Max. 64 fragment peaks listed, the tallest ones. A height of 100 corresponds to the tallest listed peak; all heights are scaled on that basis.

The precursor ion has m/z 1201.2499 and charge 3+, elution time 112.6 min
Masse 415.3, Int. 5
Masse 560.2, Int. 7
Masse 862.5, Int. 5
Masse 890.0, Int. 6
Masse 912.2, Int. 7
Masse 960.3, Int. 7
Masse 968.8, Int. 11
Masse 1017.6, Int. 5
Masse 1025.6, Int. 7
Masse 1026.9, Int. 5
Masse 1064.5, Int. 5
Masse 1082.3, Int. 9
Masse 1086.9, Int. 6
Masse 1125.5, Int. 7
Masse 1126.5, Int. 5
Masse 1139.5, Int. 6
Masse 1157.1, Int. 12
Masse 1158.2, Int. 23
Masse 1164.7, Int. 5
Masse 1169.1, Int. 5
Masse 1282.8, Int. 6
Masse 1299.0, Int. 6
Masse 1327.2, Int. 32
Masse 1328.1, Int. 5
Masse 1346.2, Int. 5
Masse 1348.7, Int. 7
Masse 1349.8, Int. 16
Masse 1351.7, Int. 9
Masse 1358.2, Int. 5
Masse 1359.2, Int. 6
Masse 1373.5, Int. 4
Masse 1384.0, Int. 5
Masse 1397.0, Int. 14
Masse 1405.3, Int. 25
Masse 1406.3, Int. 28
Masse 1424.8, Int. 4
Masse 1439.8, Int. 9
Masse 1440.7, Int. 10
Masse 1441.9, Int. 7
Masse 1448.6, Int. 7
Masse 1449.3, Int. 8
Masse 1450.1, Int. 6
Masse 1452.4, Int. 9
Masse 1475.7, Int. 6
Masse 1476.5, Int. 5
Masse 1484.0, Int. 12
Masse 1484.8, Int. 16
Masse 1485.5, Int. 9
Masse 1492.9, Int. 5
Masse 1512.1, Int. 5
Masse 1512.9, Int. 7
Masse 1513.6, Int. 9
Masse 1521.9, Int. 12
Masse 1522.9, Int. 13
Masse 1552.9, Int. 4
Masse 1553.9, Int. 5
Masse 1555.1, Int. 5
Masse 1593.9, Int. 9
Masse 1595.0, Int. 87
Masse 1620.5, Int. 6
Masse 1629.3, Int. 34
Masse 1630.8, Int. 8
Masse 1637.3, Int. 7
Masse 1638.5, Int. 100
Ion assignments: 415.3 (y4), 1439.8 (y14), 1552.9 (y15 +L), 890.0 (y17++ +II), 1424.8 (y27++), 1521.9 (y29++ +PP), 968.8 (b18++), 1025.6 (b19++ +I), 1082.3 (b20++ +L), 1348.7 (b25++), 1405.3 (b26++ +I), 1448.6 (b27++ +S), 1484.0 (b28++ +A), 1157.1 (y33-H2O+++), 1553.9 (y15 13C)
Sequence: DSKNDPPM(ox)GC(cam)ASFTAQ(deam)VIILNHPGQISAGYSPVL 50%; else DSKN(deam)DPPM(ox)GC(cam)ASFTAQVIILNHPGQISAGYSPVL 15%; else DSKNDPPM(ox)GC(cam)ASFTAQVIILN(deam)HPGQISAGYSPVL 5%
Neutral mass: 3600.728 Da

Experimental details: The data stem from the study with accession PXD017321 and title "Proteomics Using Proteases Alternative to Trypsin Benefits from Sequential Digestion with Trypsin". The biological material was derived from Schizosaccharomyces pombe OY26. The sample: strain: oy26; material: whole cell lysate; extract: in-gel digest with AspN. Digestion of the proteins employed Asp-N. The measurements used LTQ Orbitrap Elite as the mass spectrometer and CID for fragmentation. Low-resolution MS/MS; allow 0.5 m/z on fragment masses.